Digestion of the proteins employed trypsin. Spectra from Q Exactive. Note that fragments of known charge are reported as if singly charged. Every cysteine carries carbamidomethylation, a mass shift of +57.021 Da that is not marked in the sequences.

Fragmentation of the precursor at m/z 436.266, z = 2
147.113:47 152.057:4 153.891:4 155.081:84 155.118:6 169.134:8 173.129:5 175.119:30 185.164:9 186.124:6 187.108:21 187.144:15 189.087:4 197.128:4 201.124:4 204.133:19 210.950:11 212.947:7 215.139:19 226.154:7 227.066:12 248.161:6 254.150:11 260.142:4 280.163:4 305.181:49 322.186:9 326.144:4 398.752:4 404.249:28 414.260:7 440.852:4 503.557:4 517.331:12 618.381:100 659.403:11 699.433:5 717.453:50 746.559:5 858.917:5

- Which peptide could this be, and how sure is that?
    GPVTIVTGK 99%

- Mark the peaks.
  y(1)	147.11
y(2)	204.13
y(3)	305.18
y(4)	404.25
y(5)	517.33
y(6)	618.38
y(7)	717.45
b(2)	155.08
b(3)	254.15
y(2)-H2O	186.12
y(2)-NH3	187.11
y(7)-H2O	699.43
y(8)-H2O++	398.75
a(3)	226.15
internal PV-CO	169.13
internal VT-CO	173.13
internal TI-CO	187.14
internal PV	197.13
internal VT	201.12
internal TI	215.14

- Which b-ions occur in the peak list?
  b2 and b3.

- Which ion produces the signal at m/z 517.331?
  What appears at m/z 517.331 is y(5), namely the last 5 residues (IVTGK), charge 1+.

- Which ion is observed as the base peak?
  Ion y(6) is the peak at m/z 618.381: the last 6 residues (TIVTGK), charge 1+.

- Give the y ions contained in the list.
  y1, y2, y3, y4, y5, y6 and y7.